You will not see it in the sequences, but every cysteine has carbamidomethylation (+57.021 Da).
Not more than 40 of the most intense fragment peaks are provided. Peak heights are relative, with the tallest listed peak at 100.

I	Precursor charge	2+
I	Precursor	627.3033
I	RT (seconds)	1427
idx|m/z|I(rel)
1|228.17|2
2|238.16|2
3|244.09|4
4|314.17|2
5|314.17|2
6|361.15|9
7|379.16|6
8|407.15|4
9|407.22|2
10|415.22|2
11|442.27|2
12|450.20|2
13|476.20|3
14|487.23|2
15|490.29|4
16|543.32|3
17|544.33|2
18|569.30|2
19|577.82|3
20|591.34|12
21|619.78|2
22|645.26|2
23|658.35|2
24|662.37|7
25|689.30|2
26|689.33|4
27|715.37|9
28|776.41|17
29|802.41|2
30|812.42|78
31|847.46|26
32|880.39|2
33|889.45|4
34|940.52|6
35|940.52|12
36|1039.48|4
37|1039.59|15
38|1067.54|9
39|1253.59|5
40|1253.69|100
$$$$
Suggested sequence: ADGYANATELTK, probability 99%
Molecular formula: C53H84N14O21
Explained intensity: 24%
Backbone bonds with an ion: 7 of 11
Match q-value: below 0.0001
Protein's organism: Caulobacter vibrioides
Residues whose order the peaks leave open: A1-D2, E9-K12
Peak labels: 490.29 (y4), 591.34 (y5), 662.37 (y6), 776.41 (y7), 847.46 (y8), 1067.54 (y10), 244.09 (b3), 407.15 (b4), 415.22 (y8-H2O++), 645.26 (b7-H2O), 379.16 (a4)

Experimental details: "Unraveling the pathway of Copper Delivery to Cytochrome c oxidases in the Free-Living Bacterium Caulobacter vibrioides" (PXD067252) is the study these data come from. Derived from Caulobacter vibrioides NA1000. Proteolytic enzyme: trypsin. The mass spectrometer used for acquisition was timsTOF Pro.